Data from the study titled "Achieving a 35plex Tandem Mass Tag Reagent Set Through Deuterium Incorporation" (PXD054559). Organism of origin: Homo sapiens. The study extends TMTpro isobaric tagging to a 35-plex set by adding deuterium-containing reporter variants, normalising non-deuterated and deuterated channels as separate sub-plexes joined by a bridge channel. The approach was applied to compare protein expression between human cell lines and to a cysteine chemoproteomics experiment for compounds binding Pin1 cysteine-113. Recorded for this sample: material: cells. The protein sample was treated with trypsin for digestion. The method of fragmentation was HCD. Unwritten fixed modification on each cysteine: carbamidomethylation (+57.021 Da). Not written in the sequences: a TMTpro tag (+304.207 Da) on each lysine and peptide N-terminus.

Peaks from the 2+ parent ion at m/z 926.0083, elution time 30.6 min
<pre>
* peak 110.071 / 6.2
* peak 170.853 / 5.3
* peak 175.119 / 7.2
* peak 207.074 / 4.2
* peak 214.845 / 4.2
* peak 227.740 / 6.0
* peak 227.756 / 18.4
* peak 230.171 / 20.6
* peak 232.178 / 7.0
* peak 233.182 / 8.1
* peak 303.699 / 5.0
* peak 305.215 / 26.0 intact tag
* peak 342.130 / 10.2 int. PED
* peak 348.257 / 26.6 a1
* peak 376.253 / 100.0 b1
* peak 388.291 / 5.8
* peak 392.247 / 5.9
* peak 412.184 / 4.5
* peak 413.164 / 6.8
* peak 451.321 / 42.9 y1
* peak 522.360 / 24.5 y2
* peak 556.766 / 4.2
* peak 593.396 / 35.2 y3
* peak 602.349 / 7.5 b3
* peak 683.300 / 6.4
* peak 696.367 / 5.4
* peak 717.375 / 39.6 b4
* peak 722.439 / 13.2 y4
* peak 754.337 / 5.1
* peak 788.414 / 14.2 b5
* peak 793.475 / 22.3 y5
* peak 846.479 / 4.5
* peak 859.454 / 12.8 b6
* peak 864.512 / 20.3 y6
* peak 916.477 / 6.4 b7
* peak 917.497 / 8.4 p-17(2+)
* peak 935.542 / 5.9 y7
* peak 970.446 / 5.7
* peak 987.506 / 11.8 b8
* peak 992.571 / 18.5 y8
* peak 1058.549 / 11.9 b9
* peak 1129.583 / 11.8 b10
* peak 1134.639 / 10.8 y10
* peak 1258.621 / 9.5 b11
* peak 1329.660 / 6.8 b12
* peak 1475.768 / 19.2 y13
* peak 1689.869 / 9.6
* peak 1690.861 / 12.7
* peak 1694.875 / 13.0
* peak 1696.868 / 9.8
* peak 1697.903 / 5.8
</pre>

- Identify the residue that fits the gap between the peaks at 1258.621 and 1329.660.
  A residue mass of 71.037, that of alanine (A), matches the observed gap of 71.039.

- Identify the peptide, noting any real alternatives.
  APEDAAGAAAEAAK
Match probability: 0.99

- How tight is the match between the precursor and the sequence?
  Calculated m/z: 926.0088; error: -0.6 ppm.

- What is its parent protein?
  Cortactin-binding protein 2 (CTTNBP2, Q8WZ74), residues 15 to 28.

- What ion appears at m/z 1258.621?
  m/z 1258.621 is labelled b11, which refers to the first 11 residues (APEDAAGAAAE), charge 1+.

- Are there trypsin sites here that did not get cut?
  No missed sites.